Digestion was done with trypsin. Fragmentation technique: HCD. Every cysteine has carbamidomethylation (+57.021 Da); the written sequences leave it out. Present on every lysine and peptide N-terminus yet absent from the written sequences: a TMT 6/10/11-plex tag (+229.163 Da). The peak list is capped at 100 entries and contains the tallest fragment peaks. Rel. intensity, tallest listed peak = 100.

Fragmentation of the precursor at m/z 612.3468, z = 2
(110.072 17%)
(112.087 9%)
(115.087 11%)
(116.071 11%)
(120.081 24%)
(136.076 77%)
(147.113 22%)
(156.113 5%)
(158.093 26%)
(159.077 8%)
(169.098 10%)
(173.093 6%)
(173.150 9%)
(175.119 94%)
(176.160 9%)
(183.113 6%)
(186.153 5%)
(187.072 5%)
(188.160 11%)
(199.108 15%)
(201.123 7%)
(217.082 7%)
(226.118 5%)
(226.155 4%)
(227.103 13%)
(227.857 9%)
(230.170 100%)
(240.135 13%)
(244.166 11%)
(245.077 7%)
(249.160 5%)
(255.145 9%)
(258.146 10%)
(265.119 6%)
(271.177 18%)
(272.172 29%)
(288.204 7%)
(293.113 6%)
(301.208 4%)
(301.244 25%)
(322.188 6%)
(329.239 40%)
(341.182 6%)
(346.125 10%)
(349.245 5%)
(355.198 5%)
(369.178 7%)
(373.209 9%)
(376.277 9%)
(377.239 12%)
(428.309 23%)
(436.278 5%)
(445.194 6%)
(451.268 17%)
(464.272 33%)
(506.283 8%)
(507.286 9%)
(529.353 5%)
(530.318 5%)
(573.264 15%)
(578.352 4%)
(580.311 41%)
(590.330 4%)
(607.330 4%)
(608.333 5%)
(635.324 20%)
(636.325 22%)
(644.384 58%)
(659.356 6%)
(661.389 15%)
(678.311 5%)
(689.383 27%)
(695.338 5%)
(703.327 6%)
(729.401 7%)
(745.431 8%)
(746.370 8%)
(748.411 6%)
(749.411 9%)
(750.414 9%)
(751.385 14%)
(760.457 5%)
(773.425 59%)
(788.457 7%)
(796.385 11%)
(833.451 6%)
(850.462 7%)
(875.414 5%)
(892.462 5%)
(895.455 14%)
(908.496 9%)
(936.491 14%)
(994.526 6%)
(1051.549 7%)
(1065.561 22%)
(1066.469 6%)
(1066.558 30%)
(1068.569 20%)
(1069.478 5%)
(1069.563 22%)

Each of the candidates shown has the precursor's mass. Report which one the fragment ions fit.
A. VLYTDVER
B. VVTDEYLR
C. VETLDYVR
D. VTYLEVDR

VVTDEYLR, option B.

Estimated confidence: 99%
Identified fragments: 112.087 imm(R-NH3), 136.076 imm(Y), 158.093 y1-NH3, 175.119 y1, 230.170 whole tag, 271.177 y2-NH3, 288.204 y2, 301.244 a1, 329.239 b1, 346.125 internal TDE, 428.309 b2, 445.194 internal VTDE, 451.268 y3, 529.353 b3, 580.311 y4, 644.384 b4, 678.311 y5-NH3, 695.338 y5, 745.431 a5, 773.425 b5, 796.385 y6, 895.455 y7, 908.496 a6, 936.491 b6